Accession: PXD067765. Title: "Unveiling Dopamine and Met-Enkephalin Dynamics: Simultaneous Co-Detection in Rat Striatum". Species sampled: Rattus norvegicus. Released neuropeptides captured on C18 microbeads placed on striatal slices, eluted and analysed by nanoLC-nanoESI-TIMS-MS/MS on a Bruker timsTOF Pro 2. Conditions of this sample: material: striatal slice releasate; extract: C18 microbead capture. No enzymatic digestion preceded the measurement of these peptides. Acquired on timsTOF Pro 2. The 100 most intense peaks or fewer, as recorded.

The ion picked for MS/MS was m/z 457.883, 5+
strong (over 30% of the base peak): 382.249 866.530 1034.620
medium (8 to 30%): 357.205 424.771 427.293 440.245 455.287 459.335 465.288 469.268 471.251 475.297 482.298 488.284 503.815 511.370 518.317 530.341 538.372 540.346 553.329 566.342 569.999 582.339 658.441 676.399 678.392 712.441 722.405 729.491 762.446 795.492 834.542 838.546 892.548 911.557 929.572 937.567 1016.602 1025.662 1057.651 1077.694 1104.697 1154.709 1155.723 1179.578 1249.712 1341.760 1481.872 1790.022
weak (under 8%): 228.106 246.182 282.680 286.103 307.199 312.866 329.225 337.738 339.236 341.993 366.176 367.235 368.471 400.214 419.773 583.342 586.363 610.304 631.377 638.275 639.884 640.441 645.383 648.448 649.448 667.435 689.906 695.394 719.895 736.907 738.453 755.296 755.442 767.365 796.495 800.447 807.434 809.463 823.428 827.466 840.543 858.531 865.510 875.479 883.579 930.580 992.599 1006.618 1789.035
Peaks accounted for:
y6: 658.44
y7: 729.49
y8: 858.53
y9: 929.57
y9(2+): 465.29
y10: 1057.65
y11: 1154.71
b7: 795.49
b8: 866.53
b9(2+): 482.30
b10: 1034.62
b11(2+): 566.34
y7-17: 712.44
y8-18: 840.54
y9-18: 911.56
y17-18(2+): 865.51
y21-18(2+): 1077.69
b10-18: 1016.60
prec(3+): 762.45
internal KAEA: 400.21
b7+i: 796.50
y9+i: 930.58
y11+i: 1155.72
Putative peptide: (+42.01)-APKAKKEAPAPPKAEAKAKALK, 90%
Calculated mass: 2284.3631 Da
Backbone bonds with an ion: 10 of 21
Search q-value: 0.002
Order taken from the database: A1-E7, K17-K22